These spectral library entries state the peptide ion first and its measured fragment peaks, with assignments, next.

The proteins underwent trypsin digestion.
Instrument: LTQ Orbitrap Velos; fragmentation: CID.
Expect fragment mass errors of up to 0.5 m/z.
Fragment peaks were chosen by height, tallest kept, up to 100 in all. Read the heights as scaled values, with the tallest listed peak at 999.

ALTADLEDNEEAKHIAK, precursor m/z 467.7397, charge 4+
157.11  27 [a2]
185.07  31 [b2]
200.09  28
249.09  21
277.12  25
299.15  14
334.41  18
339.37  11
347.34  34
348.75  26
379.18  14
385.59  49
398.68  15
405.15  12
406.23  11
407.22  11
409.25  13
410.20  13
417.29  75
421.39  12
422.44  39
423.17  10
424.02  17
428.68  18
432.43  13
437.57  12
442.09  20
445.69  27
449.25  73
450.20  62
451.15  27
452.30  12
454.30  62
455.42  31
458.15  39
458.94  279
459.79  28
504.83  21
520.46  49 [y9++]
528.35  52
544.33  16
556.07  56
562.16  999 [y15+++]
563.14  11
567.33  87 [b6-H2O]
568.45  27 [b6-H2O iso1]
569.45  39
575.04  12
577.96  296 [y10++]
578.82  26
588.90  52
589.52  39
593.71  23
599.90  27
601.45  15
633.55  26
637.41  45
642.50  78 [y11++]
643.33  15
657.33  57
658.43  21
696.41  15
698.98  31 [y12++]
736.43  106
756.57  126 [y13++]
757.42  16
811.48  11
How sure: 99%

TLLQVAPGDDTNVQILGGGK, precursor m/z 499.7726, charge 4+
187.12  11
215.26  12
278.37  12
313.83  252 [b6++]
314.76  15
318.17  58 [y4]
336.86  27
350.26  37
385.27  12
386.38  37
414.32  27
431.28  58 [y5]
432.31  19 [y5 iso1]
442.28  71
443.05  20
451.99  35
456.34  36 [b4]
457.79  188
470.02  12
470.96  35
472.16  16
479.51  14
481.46  40
482.35  37
483.26  25
485.37  32
488.25  11
490.98  28
523.00  18
527.46  38
537.32  21 [b5-H2O]
538.35  17
544.37  76 [y6]
545.37  26 [y6 iso1]
555.33  187 [b5]
556.40  80
557.51  13
560.68  29
561.49  10
583.18  13
589.09  14
595.06  28
600.28  41
601.42  11
604.52  19
608.44  32 [b6-H2O]
609.50  21
613.60  25
626.41  147 [b6]
627.43  56 [b6 iso1]
628.54  10
634.73  27
635.54  59
637.58  19
655.38  10
663.14  20
671.37  19
672.45  117 [y7]
673.48  45 [y7 iso1]
674.42  18
676.73  22
677.60  58
686.14  999 [y14++]
686.87  170
691.73  11
699.34  29
700.43  11
727.11  12
771.53  13
783.70  18
827.30  25
828.40  11
How sure: 99%

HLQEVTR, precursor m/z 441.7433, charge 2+
138.07  12
147.09  12
166.01  15
175.03  33 [y1]
178.07  58
206.17  20
223.11  228 [a2]
224.14  25
251.14  432 [b2]
252.14  47
259.10  16
276.19  22 [y2]
350.19  18
361.20  85 [b3-H2O]
362.15  13
364.89  14
369.11  14
373.33  28 [y6++]
375.21  76 [y3]
376.23  12 [y3 iso1]
379.29  31 [b3]
381.12  13
384.87  14
396.33  14
397.39  36
398.64  64
399.38  14
400.35  11
402.72  12
407.39  14
409.45  17
410.54  12
411.80  12
413.14  14
414.21  21
418.53  18
419.61  23
420.43  16
421.64  13
423.12  77
424.11  168
424.90  67
426.09  22
427.31  38
429.53  46
430.48  23
432.00  123
432.93  390 [precursor-H2O++]
433.85  24
434.87  16
485.26  12
504.31  136 [y4]
505.34  25 [y4 iso1]
508.27  49 [b4]
509.30  15 [b4 iso1]
561.47  12
586.46  42
607.33  31 [b5]
608.38  16 [b5 iso1]
614.46  38
615.38  63 [y5-NH3]
616.49  10 [y5-NH3 iso1]
632.40  999 [y5]
633.39  251 [y5 iso1]
653.51  12
655.45  10
690.51  24
699.55  21
708.42  28 [b6]
737.50  13
745.48  322 [y6]
746.55  113 [y6 iso1]
755.47  14
How sure: 99%

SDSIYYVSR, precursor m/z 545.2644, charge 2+
175.09  28
199.12  34
203.09  55 [b2]
227.19  47
262.16  90 [y2 or a3]
272.07  108 [b3-H2O]
290.17  54 [b3]
357.21  178
361.14  130 [y3]
375.19  66
385.11  306 [b4-H2O]
386.33  28
403.19  101 [b4]
406.68  64
407.40  32
408.43  28
413.42  34
429.45  28
431.49  28
435.43  199 [y7-H2O++]
439.34  30
444.23  97 [y7++]
447.09  32
449.52  68
451.66  54
452.45  32
455.14  49
457.19  29
467.22  27
469.08  34
470.29  28
471.21  27
481.25  29
485.11  44
486.11  37
487.01  54
488.34  66
489.33  39
500.58  43
501.32  48
503.27  53
506.56  27
508.22  34
509.27  85
510.37  38
511.28  31
513.13  62
514.01  75
516.04  26
517.53  96
518.55  39
519.46  27
520.38  41
521.33  30
523.28  141
524.42  338 [y4]
525.42  68 [y4 iso1]
526.63  87
527.39  509
528.54  84
529.70  47
530.47  36
533.21  168
534.12  56
536.11  824 [precursor-H2O++]
536.84  302
566.28  117 [b5]
607.78  28
628.83  41
629.57  39
643.60  29
660.23  50
663.47  27
677.63  34
685.58  129
687.40  999 [y5]
688.47  149 [y5 iso1]
698.59  27
711.59  38
717.50  31
729.43  85 [b6]
732.45  38
733.51  46
737.47  31
800.49  99 [y6]
810.29  61
812.58  38
828.34  92 [b7]
829.33  28 [b7 iso1]
861.46  88
862.48  227
863.51  84
876.57  50
886.68  28
887.51  213 [y7]
888.64  52 [y7 iso1]
914.62  32
915.56  28
960.62  35
961.60  30
How sure: 99%

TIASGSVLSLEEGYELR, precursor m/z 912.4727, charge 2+
288.16  44 [y2]
417.15  140 [y3]
453.37  23
454.29  23
481.27  43
497.26  40
499.25  35 [b6-H2O]
515.25  28
553.32  21
562.34  39 [y4-H2O]
570.43  26
580.34  210 [y4]
581.35  38 [y4 iso1]
588.45  29
598.35  150 [b7-H2O]
616.23  70 [b7]
637.29  330 [y5]
638.42  53 [y5 iso1]
675.25  24
693.37  83
701.47  27
711.36  220 [b8-H2O]
712.44  38 [b8-H2O iso1]
729.48  61 [b8]
730.57  20 [b8 iso1]
745.44  21
748.37  33 [y6-H2O]
749.45  22
761.11  28
766.35  316 [y6]
767.42  74 [y6 iso1]
770.09  88 [y14++]
780.42  138
781.27  35
796.52  111 [y15-H2O++]
798.43  86 [b9-H2O]
805.47  242 [y15++]
816.67  45
851.48  20
857.34  21
873.06  24
875.63  41
876.47  28
877.34  28 [y7-H2O]
882.92  21
885.38  24
891.14  25
893.59  115
894.52  184
895.42  742 [y7]
896.50  134 [y7 iso1]
898.13  30
899.35  20
929.50  34 [b10]
1008.52  301 [y8]
1009.47  70 [y8 iso1]
1021.73  20
1022.67  45
1040.54  119 [b11-H2O]
1041.56  23 [b11-H2O iso1]
1043.87  23
1058.61  76 [b11]
1059.55  26 [b11 iso1]
1077.50  54 [y9-H2O]
1078.59  23
1080.56  22
1095.54  999 [y9]
1096.62  298 [y9 iso1]
1120.97  29
1151.76  31
1169.65  60 [b12-H2O]
1187.60  110 [b12]
1188.70  43 [b12 iso1]
1190.74  31
1193.55  23
1208.60  680 [y10]
1209.60  204 [y10 iso1]
1226.62  36 [b13-H2O]
1244.73  59 [b13]
1245.68  24 [b13 iso1]
1267.76  23
1307.70  100 [y11]
1308.74  27 [y11 iso1]
1389.80  97 [b14-H2O]
1390.72  51 [b14-H2O iso1]
1394.71  61 [y12]
1395.65  30 [y12 iso1]
1407.83  60 [b14]
1408.81  51 [b14 iso1]
1451.69  64 [y13]
1452.77  22 [y13 iso1]
1518.74  31 [b15-H2O]
1536.62  59
1537.65  38
1538.73  47 [y14]
1539.72  45 [y14 iso1]
1609.87  63 [y15]
1610.86  26 [y15 iso1]
1649.79  76 [b16]
1650.87  33 [b16 iso1]
How sure: 99%

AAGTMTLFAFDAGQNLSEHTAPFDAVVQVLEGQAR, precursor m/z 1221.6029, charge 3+
560.35  114 [y5]
561.35  56 [y5 iso1]
674.35  108
765.26  137 [y14++]
793.60  53 [b8]
847.53  91
864.49  78 [b9]
874.10  59
900.56  120 [y8]
901.61  104
919.97  64
984.82  68
993.75  87 [b10-H2O]
999.72  147 [y9]
1000.69  92 [y9 iso1]
1018.95  138
1020.20  61
1028.19  161
1029.22  73
1032.79  69 [b20++]
1035.73  54
1050.68  126
1059.80  116
1068.64  240
1075.69  53
1090.69  56
1099.04  56
1121.88  66
1126.68  93 [b11]
1141.50  142 [y21++]
1142.15  91
1169.86  128 [y11]
1173.99  62
1177.03  67
1179.01  61
1183.22  74
1190.82  79
1196.58  82
1197.61  67
1203.94  120
1204.89  65
1205.78  66
1210.01  66
1247.93  67 [b24++]
1267.82  60 [y12-NH3]
1269.65  251
1270.28  129
1315.16  51
1327.11  396 [y25++]
1327.94  157
1330.79  54
1333.27  237
1334.23  76
1338.78  53
1351.73  84
1365.55  60
1382.78  333 [b14]
1383.64  110 [b14 iso1]
1384.47  86
1392.19  78
1400.62  482 [y26++]
1401.39  383
1406.52  82
1428.17  121
1436.15  510 [y27++]
1436.93  111
1446.25  113 [b28++]
1447.06  109
1481.91  58
1487.32  153
1496.39  187
1500.60  125 [y28-H2O++]
1501.43  62
1509.71  665 [y28++]
1510.49  706
1519.17  62
1528.98  455 [y14]
1529.96  270 [y14 iso1]
1544.29  69
1552.41  89 [b30++]
1555.79  63
1557.11  143 [y29-H2O++]
1557.90  101
1566.61  355
1599.76  86 [y15]
1604.90  64
1608.29  182
1611.94  64
1617.08  999 [b31++]
1617.77  174
1621.12  89
1634.85  65
1653.40  76
1682.86  84
1695.35  57
1709.99  220
1717.73  55
1745.18  110 [b34++]
1745.90  56
1912.95  65
How sure: 99%